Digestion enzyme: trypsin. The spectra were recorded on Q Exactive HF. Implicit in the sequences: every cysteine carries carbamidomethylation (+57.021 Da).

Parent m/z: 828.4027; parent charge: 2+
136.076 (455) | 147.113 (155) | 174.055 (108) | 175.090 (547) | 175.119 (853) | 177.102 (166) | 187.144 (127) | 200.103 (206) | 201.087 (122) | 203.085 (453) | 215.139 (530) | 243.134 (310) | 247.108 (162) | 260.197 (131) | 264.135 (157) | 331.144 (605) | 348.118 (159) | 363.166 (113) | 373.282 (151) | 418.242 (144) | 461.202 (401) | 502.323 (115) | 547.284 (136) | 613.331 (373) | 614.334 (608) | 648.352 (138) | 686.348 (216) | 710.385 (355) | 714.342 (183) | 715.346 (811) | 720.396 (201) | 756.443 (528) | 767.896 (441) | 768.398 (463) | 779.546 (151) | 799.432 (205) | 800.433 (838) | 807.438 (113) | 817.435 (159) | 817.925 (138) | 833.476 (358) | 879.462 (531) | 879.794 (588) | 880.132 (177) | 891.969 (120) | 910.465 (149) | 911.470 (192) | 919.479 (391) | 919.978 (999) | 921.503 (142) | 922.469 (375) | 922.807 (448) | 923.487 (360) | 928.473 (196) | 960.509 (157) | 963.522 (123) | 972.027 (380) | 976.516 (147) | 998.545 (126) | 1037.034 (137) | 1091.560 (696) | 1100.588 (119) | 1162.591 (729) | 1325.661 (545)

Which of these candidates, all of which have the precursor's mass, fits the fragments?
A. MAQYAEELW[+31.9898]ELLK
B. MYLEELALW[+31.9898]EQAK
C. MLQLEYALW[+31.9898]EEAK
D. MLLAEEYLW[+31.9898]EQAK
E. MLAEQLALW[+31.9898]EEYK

Best fit: A
How many b and y ions match? 11 for A, 1 for B, 1 for C, 1 for D and 2 for E.

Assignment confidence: strong, 90%
Peak labels:
147.113 y1 +K
260.197 y2 +L
373.282 y3 +L
502.323 y4 +E
720.396 y5 +W[+31.9898]
833.476 y6 +L
1091.560 y8 +EE
1162.591 y9 +A
1325.661 y10 +Y
203.085 b2 +MA
331.144 b3 +Q
175.090 a2
363.166 internal AQY
461.202 internal ELW[+31.9898]
136.076 imm Y